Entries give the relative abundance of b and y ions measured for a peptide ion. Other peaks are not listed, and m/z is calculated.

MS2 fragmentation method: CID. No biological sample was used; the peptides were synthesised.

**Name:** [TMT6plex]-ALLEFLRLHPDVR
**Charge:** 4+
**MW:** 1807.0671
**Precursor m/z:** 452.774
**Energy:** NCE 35
Product m/z    RA             label
--------------------------------------------
175.119        3.0            y1
243.637        100.0          y4^2
274.187        61.0           y2
301.207        2.0            b1
384.893        39.0           y9^3
389.214        20.0           y3
414.291        23.0           b2
427.907        6.0            y10^3
441.610        15.0           b9^3
465.602        2.0            y11^3
486.267        22.0           y4
503.301        13.0           y8^2
512.303        39.0           b11^3
527.375        18.0           b3
536.839        12.0           b7^2
545.326        1.0            b12^3
576.835        35.0           y9^2
593.381        34.0           b8^2
641.357        12.0           y10^2
656.418        17.0           b4
661.911        92.0           b9^2
697.899        1.0            y11^2
//

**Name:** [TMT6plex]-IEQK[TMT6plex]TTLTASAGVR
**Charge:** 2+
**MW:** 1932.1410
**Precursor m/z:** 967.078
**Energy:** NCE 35
Product m/z    RA             label
--------------------------------------------
331.209        5.4            y3
343.254        15.1           b1
402.246        6.5            y4
472.297        34.4           b2
489.278        15.1           y5
560.315        15.1           y6
600.355        15.1           b3
636.900        22.6           b7^2
661.363        29.0           y7
667.404        14.0           y11^2
687.424        26.9           b8^2
722.942        59.1           b9^2
731.433        100.0          y12^2
766.458        26.9           b10^2
774.447        18.3           y8
795.954        62.4           y13^2
801.977        23.7           b11^2
830.488        49.5           b12^2
875.495        31.2           y9
880.022        74.2           b13^2
957.613        76.4           b4
976.542        33.3           y10
1058.661       17.2           b5
1159.709       14.0           b6
1272.793       22.6           b7
1333.800       22.6           y11
1373.840       12.9           b8
1444.878       35.5           b9
1461.859       38.7           y12
1531.910       9.7            b10
1590.901       37.6           y13
1602.947       7.5            b11
1659.968       9.7            b12
1759.037       29.0           b13
//

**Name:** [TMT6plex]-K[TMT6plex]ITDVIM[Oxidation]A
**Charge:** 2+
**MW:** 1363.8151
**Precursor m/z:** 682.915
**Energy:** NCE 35
Product m/z    RA             label
--------------------------------------------
237.090        6.0            y2
350.174        6.0            y3
449.243        2.0            y4
458.797        100.0          b4^2
508.331        63.0           b5^2
564.873        100.0          b6^2
587.428        6.0            b1
638.391        73.0           b7^2
665.317        4.0            y6
700.512        4.0            b2
801.560        3.0            b3
916.587        12.0           b4
1015.655       18.0           b5
1128.739       24.0           b6
//

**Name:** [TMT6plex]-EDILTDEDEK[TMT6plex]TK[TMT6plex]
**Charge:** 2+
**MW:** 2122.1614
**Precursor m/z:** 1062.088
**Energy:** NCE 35
Product m/z    RA             label
--------------------------------------------
359.213        8.0            b1
376.276        10.0           y1
474.240        74.0           b2
477.323        10.0           y2
587.324        32.0           b3
604.350        15.0           y6^2
661.864        3.0            y7^2
700.408        26.0           b4
712.388        6.0            y8^2
768.930        7.0            y9^2
801.456        34.0           b5
823.930        7.0            b10^2
825.472        58.0           y10^2
834.581        37.0           y3
874.454        9.0            b11^2
882.985        32.0           y11^2
916.482        100.0          b6
963.624        96.0           y4
1045.525       16.0           b7
1078.651       16.0           y5
1160.552       78.0           b8
1207.693       82.0           y6
1289.595       20.0           b9
1322.720       23.0           y7
1423.768       33.0           y8
1536.852       22.0           y9
1646.853       6.0            b10
1649.936       24.0           y10
1747.900       6.0            b11
1764.963       8.0            y11
//

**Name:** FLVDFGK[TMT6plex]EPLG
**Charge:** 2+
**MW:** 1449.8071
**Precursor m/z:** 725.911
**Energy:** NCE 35
Product m/z    RA             label
--------------------------------------------
261.160        9.0            b2
286.176        34.0           y3
360.228        4.0            b3
386.742        1.0            y5^2
415.219        9.0            y4
475.255        10.0           b4
488.787        13.0           y7^2
518.805        3.0            b7^2
546.300        10.0           y8^2
583.326        23.0           b8^2
595.835        22.0           y9^2
622.324        13.0           b5
631.853        20.0           b9^2
652.377        9.0            y10^2
679.345        17.0           b6
688.395        100.0          b10^2
772.477        12.0           y5
829.498        47.0           y6
976.567        21.0           y7
1036.603       21.0           b7
1091.593       22.0           y8
1165.646       71.0           b8
1190.662       5.0            y9
//

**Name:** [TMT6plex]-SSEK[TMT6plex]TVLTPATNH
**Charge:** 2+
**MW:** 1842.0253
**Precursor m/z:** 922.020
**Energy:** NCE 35
Product m/z    RA             label
--------------------------------------------
270.120        2.0            y2
371.167        4.0            y3
442.204        2.0            y4
533.277        5.0            b3
539.257        37.0           y5
545.829        6.0            b6^2
602.371        13.0           b7^2
640.305        13.0           y6
652.895        30.0           b8^2
701.421        2.0            b9^2
736.940        16.0           b10^2
753.389        6.0            y7
763.922        2.0            y12^2
787.464        19.0           b11^2
844.485        100.0          b12^2
852.457        3.0            y8
890.535        17.0           b4
953.505        2.0            y9
991.582        8.0            b5
1090.651       23.0           b6
1203.735       41.0           b7
1304.783       62.0           b8
1310.763       4.0            y10
1472.872       7.0            b10
1573.920       5.0            b11
1687.963       7.0            b12
//

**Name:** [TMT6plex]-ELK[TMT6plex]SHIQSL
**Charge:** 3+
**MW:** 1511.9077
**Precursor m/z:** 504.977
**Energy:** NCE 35
Product m/z    RA             label
--------------------------------------------
219.134        2.6            y2
342.687        6.6            y6^2
347.193        5.3            y3
415.281        2.6            b3^2
458.797        6.6            b4^2
460.277        2.6            y4
527.326        61.9           b5^2
577.858        1.3            y8^2
583.869        100.0          b6^2
647.898        29.0           b7^2
691.414        1.3            b8^2
//

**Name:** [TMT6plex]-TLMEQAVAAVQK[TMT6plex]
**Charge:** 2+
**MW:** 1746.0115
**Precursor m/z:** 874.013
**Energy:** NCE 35
Product m/z    RA             label
--------------------------------------------
331.218        17.0           b1
376.276        36.0           y1
444.302        28.0           b2
504.334        48.0           y2
575.342        32.0           b3
603.403        45.0           y3
674.440        57.0           y4
704.385        59.0           b4
745.477        100.0          y5
832.444        62.0           b5
844.545        55.0           y6
903.481        77.0           b6
915.582        44.0           y7
1002.549       89.0           b7
1043.641       45.0           y8
1073.586       61.0           b8
1144.623       52.0           b9
1172.684       36.0           y9
1243.692       39.0           b10
1303.724       30.0           y10
1371.750       16.0           b11
1416.808       18.0           y11
//

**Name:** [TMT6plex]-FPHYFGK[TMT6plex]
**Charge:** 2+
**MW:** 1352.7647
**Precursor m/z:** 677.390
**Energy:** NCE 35
Product m/z    RA             label
--------------------------------------------
376.276        9.0            y1
377.239        46.0           b1
433.297        15.0           y2
440.748        5.0            y5^2
474.291        3.0            b2
489.755        16.0           b6^2
580.366        28.0           y3
611.350        10.0           b3
743.429        29.0           y4
774.414        10.0           b4
880.488        8.0            y5
921.482        6.0            b5
977.541        100.0          y6
978.503        45.0           b6
//

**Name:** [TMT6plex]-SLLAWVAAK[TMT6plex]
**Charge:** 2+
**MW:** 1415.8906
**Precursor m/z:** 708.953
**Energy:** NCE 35
Product m/z    RA             label
--------------------------------------------
317.202        21.0           b1
376.276        38.0           y1
402.252        9.0            y5^2
430.286        44.0           b2
447.313        41.0           y2
518.350        100.0          y3
543.370        86.0           b3
614.407        100.0          b4
617.418        76.0           y4
800.487        70.0           b5
803.498        82.0           y5
874.535        72.0           y6
899.555        66.0           b6
970.592        39.0           b7
987.619        32.0           y7
1041.629       19.0           b8
1100.703       13.0           y8
//

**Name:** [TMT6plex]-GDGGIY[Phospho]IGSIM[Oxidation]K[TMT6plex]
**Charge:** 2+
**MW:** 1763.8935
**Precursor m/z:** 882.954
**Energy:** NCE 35
Product m/z    RA             label
--------------------------------------------
287.192        2.0            b1
376.276        88.0           y1
402.219        100.0          b2
447.270        4.0            y6^2
459.240        37.0           b3
516.262        17.0           b4
523.311        19.0           y2
568.785        1.0            y7^2
629.346        31.0           b5
636.395        12.0           y3
723.427        4.0            y4
739.862        3.0            y11^2
780.449        32.0           y5
872.375        9.0            b6
893.533        13.0           y6
985.459        24.0           b7
1042.481       13.0           b8
1129.513       4.0            b9
1136.562       18.0           y7
1242.597       12.0           b10
1249.646       5.0            y8
1306.668       9.0            y9
1363.689       62.0           y10
1389.632       81.0           b11
1478.716       3.0            y11
//

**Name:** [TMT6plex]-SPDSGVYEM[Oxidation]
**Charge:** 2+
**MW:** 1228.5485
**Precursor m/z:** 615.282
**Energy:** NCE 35
Product m/z    RA             label
--------------------------------------------
295.096        18.0           y2
317.202        4.0            b1
458.159        70.0           y3
529.282        8.0            b3
557.228        3.0            y4
673.335        3.0            b5
701.281        5.0            y6
772.404        100.0          b6
913.361        4.0            y8
935.467        64.0           b7
1064.510       56.0           b8
//

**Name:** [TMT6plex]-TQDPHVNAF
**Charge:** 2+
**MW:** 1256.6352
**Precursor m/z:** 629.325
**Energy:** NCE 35
Product m/z    RA             label
--------------------------------------------
351.166        2.0            y3
404.711        7.0            b5^2
450.235        3.0            y4
454.245        6.0            b6^2
464.220        3.0            y8^2
511.267        8.0            b7^2
546.785        20.0           b8^2
574.303        100.0          b3
671.356        1.0            b4
684.346        70.0           y6
808.415        3.0            b5
907.484        6.0            b6
//